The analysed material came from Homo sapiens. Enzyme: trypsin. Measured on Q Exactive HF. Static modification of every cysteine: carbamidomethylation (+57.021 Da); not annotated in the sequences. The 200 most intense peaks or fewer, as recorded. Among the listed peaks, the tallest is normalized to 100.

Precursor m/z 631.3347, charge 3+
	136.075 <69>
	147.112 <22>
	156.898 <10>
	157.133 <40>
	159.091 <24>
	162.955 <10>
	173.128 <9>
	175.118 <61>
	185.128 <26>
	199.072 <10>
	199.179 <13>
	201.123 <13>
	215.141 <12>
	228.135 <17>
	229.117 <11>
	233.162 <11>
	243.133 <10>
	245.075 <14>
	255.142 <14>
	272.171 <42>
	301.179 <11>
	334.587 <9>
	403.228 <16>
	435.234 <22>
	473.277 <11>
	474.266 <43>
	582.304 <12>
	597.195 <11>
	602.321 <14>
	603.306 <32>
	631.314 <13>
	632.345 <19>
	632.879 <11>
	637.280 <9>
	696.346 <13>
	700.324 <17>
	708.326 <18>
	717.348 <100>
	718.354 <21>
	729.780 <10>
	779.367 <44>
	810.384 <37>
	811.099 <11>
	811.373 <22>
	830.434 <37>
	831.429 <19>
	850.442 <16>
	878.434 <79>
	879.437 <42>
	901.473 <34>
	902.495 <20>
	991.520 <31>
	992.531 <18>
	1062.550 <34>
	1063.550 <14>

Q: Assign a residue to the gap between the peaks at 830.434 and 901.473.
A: They sit 71.039 apart, and that matches alanine (A) (residue mass 71.037).

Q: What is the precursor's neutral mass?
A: Evaluating 3 × (m/z − 1.00728) gives 1890.982 Da.

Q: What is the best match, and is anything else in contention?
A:
- DEAALHAAVIAINEAIDR - 99%

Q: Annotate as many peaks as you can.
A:
internal AL-CO	157.133
y1	175.118
internal AL	185.128
internal ID-CO	201.123
internal IN	228.135
internal ID	229.117
b2	245.075
y3	403.228
y4	474.266
y5	603.306
y6-NH3	700.324
b7	708.326
y6	717.348
y6 M+1	718.354
b8	779.367
y7	830.434
b17-H2O 2+	850.442
b9	878.434
b9 M+1	879.437
y8	901.473
b10	991.520
b10 M+1	992.531
b11	1062.550
b11 M+1	1063.550

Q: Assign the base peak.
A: It is y6 at m/z 717.348: the last 6 residues (NEAIDR), charge 1+.